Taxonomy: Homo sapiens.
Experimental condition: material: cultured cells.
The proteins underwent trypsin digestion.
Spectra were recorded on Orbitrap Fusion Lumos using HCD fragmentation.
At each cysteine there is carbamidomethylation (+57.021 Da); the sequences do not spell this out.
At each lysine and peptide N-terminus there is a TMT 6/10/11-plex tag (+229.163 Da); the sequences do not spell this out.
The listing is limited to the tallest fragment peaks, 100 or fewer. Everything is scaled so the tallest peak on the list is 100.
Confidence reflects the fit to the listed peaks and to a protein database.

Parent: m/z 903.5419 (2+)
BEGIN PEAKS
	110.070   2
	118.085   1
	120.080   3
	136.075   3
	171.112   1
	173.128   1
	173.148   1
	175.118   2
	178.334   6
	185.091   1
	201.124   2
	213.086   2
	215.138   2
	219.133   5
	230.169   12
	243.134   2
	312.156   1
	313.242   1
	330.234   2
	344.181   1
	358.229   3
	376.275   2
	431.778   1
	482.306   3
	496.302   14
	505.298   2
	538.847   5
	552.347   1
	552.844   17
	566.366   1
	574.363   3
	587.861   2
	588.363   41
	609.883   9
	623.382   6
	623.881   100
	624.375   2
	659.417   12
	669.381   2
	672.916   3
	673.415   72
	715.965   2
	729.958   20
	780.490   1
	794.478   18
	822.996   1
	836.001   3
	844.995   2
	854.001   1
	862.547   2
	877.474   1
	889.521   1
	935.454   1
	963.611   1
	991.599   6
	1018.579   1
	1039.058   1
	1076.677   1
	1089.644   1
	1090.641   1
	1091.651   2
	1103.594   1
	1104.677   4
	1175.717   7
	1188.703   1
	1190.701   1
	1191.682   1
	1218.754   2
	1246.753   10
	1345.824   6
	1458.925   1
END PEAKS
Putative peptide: QFKEIAAVIETV
Estimated probability: 99%
Mods: only the fixed ones; Formula: C78[13C]8H142N16[15N]2O23; Bonds covered: 11 of 11
Matched peaks: b7²⁺ = 623.881 | b8²⁺ = 673.415 | b6²⁺ = 588.363 | b9²⁺ = 729.958 | b10²⁺ = 794.478 | cleaved tag = 230.169 | b7 = 1246.753 | b6 = 1175.717 | b8 = 1345.824 | b4 = 991.599 | y2 = 219.133 | b5 = 1104.677 | imm F = 120.080 | b1 = 358.229 | b11-H2O²⁺ = 836.001 | b11²⁺ = 844.995 | b3 = 862.547 | EI-CO internal = 215.138 | EI internal = 243.134 | a1 = 330.234 | a7 = 1218.754 | y2-H2O = 201.124 | b2 = 505.298 | y1 = 118.085 | IET internal = 344.181 | AV internal = 171.112